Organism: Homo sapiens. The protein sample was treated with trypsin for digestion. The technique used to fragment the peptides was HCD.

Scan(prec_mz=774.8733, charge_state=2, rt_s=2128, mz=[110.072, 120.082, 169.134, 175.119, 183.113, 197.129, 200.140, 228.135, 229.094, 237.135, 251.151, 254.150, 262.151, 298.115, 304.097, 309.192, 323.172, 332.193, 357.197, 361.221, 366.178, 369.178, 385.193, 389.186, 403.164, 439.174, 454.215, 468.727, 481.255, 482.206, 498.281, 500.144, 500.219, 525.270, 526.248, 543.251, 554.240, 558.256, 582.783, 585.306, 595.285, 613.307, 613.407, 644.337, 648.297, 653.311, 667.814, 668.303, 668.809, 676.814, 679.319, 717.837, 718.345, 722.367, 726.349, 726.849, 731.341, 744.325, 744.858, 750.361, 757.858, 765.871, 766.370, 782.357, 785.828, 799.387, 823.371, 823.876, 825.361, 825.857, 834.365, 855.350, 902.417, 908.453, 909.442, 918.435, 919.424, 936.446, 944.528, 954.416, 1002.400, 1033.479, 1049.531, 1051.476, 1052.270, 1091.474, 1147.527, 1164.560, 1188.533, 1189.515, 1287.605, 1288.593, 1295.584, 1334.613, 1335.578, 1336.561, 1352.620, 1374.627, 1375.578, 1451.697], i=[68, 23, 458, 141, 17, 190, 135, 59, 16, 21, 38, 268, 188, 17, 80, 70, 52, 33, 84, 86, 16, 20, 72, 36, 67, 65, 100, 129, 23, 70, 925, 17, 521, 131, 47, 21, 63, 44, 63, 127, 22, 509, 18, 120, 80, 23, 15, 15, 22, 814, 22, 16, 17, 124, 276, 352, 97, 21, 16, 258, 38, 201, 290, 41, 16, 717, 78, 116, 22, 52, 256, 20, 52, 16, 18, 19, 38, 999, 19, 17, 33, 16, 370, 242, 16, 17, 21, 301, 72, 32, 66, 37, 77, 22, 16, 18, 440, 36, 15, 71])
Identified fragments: 936.446: b8, 498.281: y4, 676.814: y11 2+, 799.387: y6, 500.219: b5, 613.307: b6, 169.134: a2, 1352.620: y11, 1049.531: y8, 726.849: y12 2+ 13C, 1164.560: y9, 766.370: parent-NH3 2+, 726.349: y12 2+, 254.150: b3, 750.361: b7, 1051.476: b9, 765.871: parent-H2O 2+, 197.129: b2, 262.151: y2, 175.119: y1, 525.270: y8 2+, 468.727: b8 2+, 585.306: a6, 722.367: a7, 361.221: y3, 357.197: a4, 648.297: y10 2+, 304.097: int(GMD), 385.193: b4, 1188.533: b10, 1451.697: y12, 482.206: b5-H2O, 110.072: imm H, 403.164: int(VGMD), 1287.605: b11, 439.174: int(HWD), 582.783: y9 2+, 782.357: y6-NH3, 251.151: int(IH), 919.424: y7-NH3, 1374.627: b12, 481.255: y4-NH3, 668.809: y11-NH3 2+ 13C, 1334.613: y11-H2O, 1147.527: y9-NH3, 237.135: int(HV), 918.435: b8-H2O, 718.345: y12-NH3 2+ 13C, 908.453: a8, 717.837: y12-NH3 2+, 366.178: int(DIH), 668.303: y11-NH3 2+, 667.814: y11-H2O 2+
Interpretation: PVGMDIHWDHVSR
Posterior probability: 0.99
Modified residues: none | Formula: C68H101N21O19S | Precursor error: +1.1 ppm | Backbone bonds with an ion: 12 of 12 | Protein's organism: Homo sapiens